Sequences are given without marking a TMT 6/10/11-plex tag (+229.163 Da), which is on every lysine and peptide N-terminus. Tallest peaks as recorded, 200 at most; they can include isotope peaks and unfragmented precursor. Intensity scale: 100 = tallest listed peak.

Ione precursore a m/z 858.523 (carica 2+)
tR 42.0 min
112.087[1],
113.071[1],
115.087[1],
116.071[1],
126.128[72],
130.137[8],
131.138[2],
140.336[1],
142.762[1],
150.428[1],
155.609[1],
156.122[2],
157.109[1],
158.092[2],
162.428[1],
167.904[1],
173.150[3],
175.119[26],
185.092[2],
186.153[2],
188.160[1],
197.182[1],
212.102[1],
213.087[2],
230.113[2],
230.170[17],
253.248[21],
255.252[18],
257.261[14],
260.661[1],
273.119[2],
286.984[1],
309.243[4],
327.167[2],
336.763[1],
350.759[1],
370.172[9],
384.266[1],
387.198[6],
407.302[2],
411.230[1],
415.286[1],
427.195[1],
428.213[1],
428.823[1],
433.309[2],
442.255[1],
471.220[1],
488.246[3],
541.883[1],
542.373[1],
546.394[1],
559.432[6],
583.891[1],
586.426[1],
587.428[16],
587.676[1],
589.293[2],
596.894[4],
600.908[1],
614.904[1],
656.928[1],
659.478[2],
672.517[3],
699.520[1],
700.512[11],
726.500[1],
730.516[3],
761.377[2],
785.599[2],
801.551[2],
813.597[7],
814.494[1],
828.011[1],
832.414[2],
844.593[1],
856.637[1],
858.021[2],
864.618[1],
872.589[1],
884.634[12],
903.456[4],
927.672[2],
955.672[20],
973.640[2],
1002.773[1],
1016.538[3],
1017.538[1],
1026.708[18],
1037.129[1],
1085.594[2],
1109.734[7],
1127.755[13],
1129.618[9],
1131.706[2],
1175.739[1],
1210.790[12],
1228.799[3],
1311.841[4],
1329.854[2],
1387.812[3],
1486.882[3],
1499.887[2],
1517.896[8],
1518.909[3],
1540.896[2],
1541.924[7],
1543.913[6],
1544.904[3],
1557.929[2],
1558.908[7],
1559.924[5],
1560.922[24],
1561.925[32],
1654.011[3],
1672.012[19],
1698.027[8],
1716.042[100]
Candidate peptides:
- KLLAAATTTPDR, secure, 99%
Mods: only the fixed ones
Explained intensity: 62%
Cleavages seen: 10 of 11
Observed mass: 1715.031 Da
Stretches of unproven order: P10-D11
What each peak is: 1716.04 prec, 126.13 tag reporter, 175.12 y1, 955.67 b5, 1026.71 b6, 230.17 cleaved tag, 587.43 b1, 1127.76 b7, 884.63 b4, 1210.79 b8-H2O, 700.51 b2, 370.17 y3-NH3, 1129.62 y11, 130.14 tag reporter, 1109.73 b7-H2O, 1541.92 b11, 813.60 b3, 559.43 a1, 387.20 y3, 1311.84 b9-H2O, 903.46 y9, 1016.54 y10, 672.52 a2, 1228.80 b8, 488.25 y4, 158.09 y1-NH3, 832.41 y8, 273.12 y2-NH3, 131.14 tag reporter, 785.60 a3, 927.67 a5, 589.29 y5, 1329.85 b9, 761.38 y7, 112.09 imm(R-NH3), 856.64 a4, 614.90 b8++, 157.11 y1-H2O, 471.22 y4-NH3, 1017.54 y10 isotope

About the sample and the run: The sample originates from Lathyrus oleraceus subsp. oleraceus. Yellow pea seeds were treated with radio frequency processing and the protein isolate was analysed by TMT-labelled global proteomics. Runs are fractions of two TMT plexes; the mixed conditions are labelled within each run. Conditions of this sample: material: seed protein isolate. Protein digestion was performed with trypsin. Instrument for these spectra: Q Exactive.